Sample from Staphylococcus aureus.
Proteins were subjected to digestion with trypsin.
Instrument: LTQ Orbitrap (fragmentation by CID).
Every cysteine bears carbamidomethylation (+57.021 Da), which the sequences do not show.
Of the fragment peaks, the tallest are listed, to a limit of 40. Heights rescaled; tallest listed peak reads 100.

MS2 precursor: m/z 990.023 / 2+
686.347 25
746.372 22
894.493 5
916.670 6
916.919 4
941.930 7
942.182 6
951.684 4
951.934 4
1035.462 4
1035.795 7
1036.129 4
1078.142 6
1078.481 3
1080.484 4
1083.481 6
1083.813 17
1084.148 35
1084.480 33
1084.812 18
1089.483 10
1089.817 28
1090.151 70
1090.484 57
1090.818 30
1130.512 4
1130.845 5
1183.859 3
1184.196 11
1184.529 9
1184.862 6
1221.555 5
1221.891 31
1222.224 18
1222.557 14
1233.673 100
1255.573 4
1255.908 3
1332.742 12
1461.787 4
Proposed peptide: LFEQEVPEIYDGTVIVK (confidence 90%)
Intensity explained: 22%
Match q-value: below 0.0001
Neutral mass: 1978.031 Da
Peak annotations: 746.372 is b6; 894.493 is y8; 1233.673 is y11; 1332.742 is y12; 1461.787 is y13